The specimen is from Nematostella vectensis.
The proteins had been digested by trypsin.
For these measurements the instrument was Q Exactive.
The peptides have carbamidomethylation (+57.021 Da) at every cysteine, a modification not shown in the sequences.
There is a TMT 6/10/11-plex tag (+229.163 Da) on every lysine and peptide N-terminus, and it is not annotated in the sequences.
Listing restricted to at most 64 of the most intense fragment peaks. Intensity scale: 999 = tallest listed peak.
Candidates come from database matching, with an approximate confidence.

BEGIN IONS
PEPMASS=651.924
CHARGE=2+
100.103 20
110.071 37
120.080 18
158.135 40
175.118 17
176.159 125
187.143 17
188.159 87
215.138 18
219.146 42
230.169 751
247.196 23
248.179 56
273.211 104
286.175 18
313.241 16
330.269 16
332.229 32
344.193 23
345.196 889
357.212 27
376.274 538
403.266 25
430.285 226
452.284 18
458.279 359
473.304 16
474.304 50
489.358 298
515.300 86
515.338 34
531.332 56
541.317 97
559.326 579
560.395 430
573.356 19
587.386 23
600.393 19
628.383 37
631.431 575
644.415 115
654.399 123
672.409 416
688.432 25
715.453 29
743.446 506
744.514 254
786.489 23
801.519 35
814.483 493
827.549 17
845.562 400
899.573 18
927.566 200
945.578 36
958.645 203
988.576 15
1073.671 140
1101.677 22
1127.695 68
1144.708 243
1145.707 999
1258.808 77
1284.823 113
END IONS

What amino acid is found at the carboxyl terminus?
The residue is lysine (K).

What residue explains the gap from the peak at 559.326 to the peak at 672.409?
The step is 113.083; leucine or isoleucine (L/I) has residue mass 113.084 and matches it.

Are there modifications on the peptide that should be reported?
Nope.

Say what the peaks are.
y1+ +K = 376.274, y2+ +L = 489.358, y3+ +A = 560.395, y4+ +A = 631.431, y5+ +I = 744.514, y6+ +T = 845.562, y7+ +I = 958.645, b1+ +D = 345.196, b2+ +I = 458.279, b3+ +T = 559.326, b4+ +I = 672.409, b5+ +A = 743.446, b6+ +A = 814.483, b7+ +L = 927.566, y6-H2O+ = 827.549, b3-H2O+ = 541.317, b4-H2O+ = 654.399, a2+ = 430.285, a3+ = 531.332, a4+ = 644.415, a5+ = 715.453, a6+ = 786.489, a7+ = 899.573, IT-CO internal = 187.143, IT internal = 215.138, TIA internal = 286.175, TIAA internal = 357.212, tag ion = 230.169

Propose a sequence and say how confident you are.
- DITIAALK, almost certain